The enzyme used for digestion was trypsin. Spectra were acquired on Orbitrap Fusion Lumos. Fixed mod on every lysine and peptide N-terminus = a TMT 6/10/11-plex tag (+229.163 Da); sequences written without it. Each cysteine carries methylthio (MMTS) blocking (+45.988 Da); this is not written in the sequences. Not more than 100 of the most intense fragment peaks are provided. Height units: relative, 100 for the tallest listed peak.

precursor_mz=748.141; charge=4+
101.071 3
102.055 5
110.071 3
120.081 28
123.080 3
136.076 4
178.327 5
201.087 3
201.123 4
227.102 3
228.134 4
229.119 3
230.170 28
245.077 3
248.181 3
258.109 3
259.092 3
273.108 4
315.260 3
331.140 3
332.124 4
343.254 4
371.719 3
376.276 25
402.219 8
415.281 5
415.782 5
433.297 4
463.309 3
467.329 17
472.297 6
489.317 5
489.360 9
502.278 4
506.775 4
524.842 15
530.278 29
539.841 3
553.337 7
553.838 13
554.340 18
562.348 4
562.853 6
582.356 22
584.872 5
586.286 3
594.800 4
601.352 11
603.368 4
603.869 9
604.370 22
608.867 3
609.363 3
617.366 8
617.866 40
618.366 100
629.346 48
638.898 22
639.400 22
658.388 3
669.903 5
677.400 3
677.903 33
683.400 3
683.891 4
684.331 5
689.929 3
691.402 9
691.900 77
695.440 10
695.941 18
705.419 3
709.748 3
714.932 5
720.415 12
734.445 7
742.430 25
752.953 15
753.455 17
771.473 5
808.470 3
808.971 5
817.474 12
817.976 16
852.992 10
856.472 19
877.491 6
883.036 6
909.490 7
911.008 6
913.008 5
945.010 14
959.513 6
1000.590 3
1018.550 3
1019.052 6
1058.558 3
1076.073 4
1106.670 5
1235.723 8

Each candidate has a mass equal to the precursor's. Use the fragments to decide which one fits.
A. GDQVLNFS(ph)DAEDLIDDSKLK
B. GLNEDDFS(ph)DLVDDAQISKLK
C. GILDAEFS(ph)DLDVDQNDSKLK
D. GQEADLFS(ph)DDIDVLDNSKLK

Best fit: A

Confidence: 0.99
Ions assigned: {"Q immonium": 101.071, "E immonium": 102.055, "F immonium": 120.081, "tag ion": 230.170, "y1": 376.276, "b2": 402.219, "y4++": 467.329, "y2": 489.360, "a3": 502.278, "y5++": 524.842, "b3": 530.278, "y6++": 582.356, "a4": 601.352, "b4": 629.346, "y7++": 638.898, "y7++ M+1": 639.400, "y8++": 695.440, "b5": 742.430, "y9++": 752.953, "y9++ M+1": 753.455, "y10-H2O++": 808.470, "y10-H2O++ M+1": 808.971, "y10++": 817.474, "y10++ M+1": 817.976, "y11++": 852.992, "b6": 856.472, "y13-H3PO4++": 945.010, "y14-H3PO4++": 1018.550, "y14-H3PO4++ M+1": 1019.052}